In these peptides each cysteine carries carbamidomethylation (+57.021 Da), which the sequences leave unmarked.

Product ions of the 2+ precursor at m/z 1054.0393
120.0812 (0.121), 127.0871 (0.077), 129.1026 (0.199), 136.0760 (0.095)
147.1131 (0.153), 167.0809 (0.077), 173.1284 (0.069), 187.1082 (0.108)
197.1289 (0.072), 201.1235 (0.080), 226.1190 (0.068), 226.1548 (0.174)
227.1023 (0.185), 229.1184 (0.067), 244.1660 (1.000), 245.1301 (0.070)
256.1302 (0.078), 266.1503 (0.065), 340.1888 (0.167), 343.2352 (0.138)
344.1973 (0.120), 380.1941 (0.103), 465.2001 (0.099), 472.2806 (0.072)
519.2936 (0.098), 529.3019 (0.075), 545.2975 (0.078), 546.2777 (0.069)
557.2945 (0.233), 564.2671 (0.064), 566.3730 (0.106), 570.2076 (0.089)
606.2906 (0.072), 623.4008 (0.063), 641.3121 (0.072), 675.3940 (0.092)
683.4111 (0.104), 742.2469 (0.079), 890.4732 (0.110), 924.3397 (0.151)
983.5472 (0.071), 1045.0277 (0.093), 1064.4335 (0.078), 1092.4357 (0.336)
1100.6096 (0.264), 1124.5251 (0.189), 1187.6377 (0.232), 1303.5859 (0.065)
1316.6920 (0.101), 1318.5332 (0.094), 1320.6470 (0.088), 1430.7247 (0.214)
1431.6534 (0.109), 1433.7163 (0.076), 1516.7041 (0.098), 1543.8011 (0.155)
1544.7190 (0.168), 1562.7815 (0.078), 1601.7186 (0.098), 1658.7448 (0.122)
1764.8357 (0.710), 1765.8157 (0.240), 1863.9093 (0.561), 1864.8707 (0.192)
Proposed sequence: [-17.0265]-QEQEEDLLRPVLESDVPK 90%
Modified residues: cyclisation to pyroglutamate on the N-terminus | Calculated monoisotopic mass: 2106.0481 Da | Precursor mass error: +7.6 ppm | From protein: Ubiquitin carboxyl-terminal hydrolase 15 (UBP15, P50101) | Protein positions: 536-553
Fragment ions: y2 = 244.1660, b15 = 1764.8357, b16 = 1863.9093, y1-H2O = 129.1026, b9 = 1124.5251, y2-H2O = 226.1548, y1 = 147.1131, y3 = 343.2352, y12^2 = 683.4111, p-H2O^2 = 1045.0277, b11 = 1320.6470, b6 = 742.2469, y5 = 545.2975, b13 = 1562.7815, b12 = 1433.7163, internal PVLESD = 641.3121, y9 = 983.5472

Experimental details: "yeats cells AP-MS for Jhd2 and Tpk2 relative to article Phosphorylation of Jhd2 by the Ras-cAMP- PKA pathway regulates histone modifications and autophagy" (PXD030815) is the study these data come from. The biological source of the sample is Saccharomyces cerevisiae. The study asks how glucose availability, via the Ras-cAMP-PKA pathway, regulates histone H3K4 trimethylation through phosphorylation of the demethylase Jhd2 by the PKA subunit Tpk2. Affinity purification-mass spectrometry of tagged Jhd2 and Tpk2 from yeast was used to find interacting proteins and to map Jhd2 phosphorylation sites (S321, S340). Digestion protease: trypsin. Instrument = Q Exactive HF; fragmentation = HCD.